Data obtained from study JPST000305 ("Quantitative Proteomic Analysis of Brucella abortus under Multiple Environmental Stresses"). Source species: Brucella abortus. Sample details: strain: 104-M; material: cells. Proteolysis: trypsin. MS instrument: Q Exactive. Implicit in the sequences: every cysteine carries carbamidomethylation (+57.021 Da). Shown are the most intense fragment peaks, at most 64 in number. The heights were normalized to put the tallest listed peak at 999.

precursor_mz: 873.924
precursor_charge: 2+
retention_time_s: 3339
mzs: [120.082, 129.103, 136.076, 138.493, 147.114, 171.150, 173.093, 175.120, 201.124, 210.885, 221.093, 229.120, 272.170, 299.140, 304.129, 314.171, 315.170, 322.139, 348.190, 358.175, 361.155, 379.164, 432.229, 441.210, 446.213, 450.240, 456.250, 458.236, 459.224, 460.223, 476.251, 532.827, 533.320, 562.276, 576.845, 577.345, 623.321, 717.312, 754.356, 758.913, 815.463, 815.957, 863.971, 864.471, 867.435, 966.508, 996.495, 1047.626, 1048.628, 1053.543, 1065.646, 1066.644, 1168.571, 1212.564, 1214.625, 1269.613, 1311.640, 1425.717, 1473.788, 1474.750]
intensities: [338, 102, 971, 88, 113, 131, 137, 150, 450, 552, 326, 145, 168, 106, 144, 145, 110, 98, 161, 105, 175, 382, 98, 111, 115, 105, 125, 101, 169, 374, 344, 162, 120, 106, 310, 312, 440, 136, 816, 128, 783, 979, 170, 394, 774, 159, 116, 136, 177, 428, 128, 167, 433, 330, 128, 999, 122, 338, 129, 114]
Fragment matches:
| m/z | ion |
|---|---|
| 1269.613 | y11 |
| 136.076 | immonium Y |
| 754.356 | y6 |
| 867.435 | y7 |
| 201.124 | int VT |
| 623.321 | y5 |
| 1168.571 | y10 |
| 1053.543 | y9 |
| 379.164 | b4 |
| 460.223 | b5-H2O |
| 476.251 | y4 |
| 120.082 | immonium F |
| 1425.717 | y13 |
| 221.093 | int YG |
| 361.155 | b4-H2O |
| 459.224 | y4-NH3 |
| 348.190 | y3 |
| 966.508 | y8 |
| 304.129 | b3-H2O |
| 147.114 | y1 |
| 129.103 | y1-H2O |
| 458.236 | y4-H2O |
| 322.139 | b3 |
Match: GTYGVTDSVIMFQNSK (high, 98%)
PTMs: none | Formula: C76H119N19O26S | Theoretical neutral mass: 1745.8294 Da | Share of listed intensity explained: 53% | Backbone bonds with an ion: 12 of 15 | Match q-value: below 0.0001 | Protein match: Putative binding protein BruAb2_0484 (BruAb2_0484, Q578M8) | Location: 293-308 | Order not shown by the fragments: G1-Y3, N14-S15